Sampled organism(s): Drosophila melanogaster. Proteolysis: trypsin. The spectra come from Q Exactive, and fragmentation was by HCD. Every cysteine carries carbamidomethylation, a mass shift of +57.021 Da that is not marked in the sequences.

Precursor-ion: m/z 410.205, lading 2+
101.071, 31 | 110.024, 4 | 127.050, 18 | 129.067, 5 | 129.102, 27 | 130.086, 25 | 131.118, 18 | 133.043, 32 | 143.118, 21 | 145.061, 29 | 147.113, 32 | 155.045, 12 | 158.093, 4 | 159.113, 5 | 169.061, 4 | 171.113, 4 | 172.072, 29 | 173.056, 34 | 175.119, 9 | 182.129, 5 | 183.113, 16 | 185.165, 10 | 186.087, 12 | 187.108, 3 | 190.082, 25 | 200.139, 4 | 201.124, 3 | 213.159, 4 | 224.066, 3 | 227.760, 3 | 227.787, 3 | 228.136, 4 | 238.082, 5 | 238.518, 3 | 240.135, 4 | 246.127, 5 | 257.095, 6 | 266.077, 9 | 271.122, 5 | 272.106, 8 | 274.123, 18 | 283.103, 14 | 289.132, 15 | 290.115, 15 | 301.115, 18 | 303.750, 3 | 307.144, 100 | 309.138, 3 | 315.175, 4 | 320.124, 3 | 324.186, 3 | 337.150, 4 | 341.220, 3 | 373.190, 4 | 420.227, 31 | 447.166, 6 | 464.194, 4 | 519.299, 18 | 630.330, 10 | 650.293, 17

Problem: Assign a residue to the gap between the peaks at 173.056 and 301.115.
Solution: The peaks are 128.059 apart, matching glutamine (Q) with residue mass 128.059.

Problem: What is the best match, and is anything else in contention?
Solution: DGQVLCK
Conf.: 0.98

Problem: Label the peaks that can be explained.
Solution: 307.144 [y2+], 173.056 [b2+], 147.113 [y1+], 133.043 [immonium C(cam)], 420.227 [y3+], 101.071 [immonium Q], 145.061 [a2+], 129.102 [y1-H2O+], 130.086 [y1-NH3+], 301.115 [b3+], 274.123 [LC internal], 519.299 [y4+], 290.115 [y2-NH3+], 289.132 [y2-H2O+], 283.103 [b3-H2O+], 155.045 [b2-H2O+], 186.087 [GQ internal], 630.330 [y5-NH3+], 185.165 [VL-CO internal], 246.127 [LC-CO internal], 228.136 [QV internal], 213.159 [VL internal], 200.139 [QV-CO internal], 373.190 [VLC internal], 158.093 [GQ-CO internal], 341.220 [QVL internal]

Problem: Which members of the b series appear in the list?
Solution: b2 and b3.